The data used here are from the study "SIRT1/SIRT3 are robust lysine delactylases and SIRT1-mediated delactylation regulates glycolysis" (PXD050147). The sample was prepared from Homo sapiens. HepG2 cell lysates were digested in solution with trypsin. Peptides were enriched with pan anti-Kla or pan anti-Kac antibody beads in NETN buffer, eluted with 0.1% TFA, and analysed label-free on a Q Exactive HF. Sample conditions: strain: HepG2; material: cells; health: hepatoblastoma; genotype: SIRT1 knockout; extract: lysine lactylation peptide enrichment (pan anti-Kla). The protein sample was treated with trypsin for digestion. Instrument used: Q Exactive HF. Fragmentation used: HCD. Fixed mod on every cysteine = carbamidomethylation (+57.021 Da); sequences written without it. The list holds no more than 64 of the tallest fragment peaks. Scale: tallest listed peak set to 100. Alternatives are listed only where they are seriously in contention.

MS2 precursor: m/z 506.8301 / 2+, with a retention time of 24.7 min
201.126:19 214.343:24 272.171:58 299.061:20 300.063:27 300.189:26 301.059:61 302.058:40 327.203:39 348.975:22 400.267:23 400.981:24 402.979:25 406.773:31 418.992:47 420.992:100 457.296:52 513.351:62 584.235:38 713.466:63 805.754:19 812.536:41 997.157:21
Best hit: VTVK[Lactyl]LKPR
Estimated probability: 75%
Alternatives: none
Neutral mass: 1011.646 Da
Assigned peaks: 201.126 = b2, 272.171 = y2, 300.189 = b3, 400.267 = y3, 406.773 = y6²⁺, 457.296 = y7²⁺, 513.351 = y4, 713.466 = y5, 812.536 = y6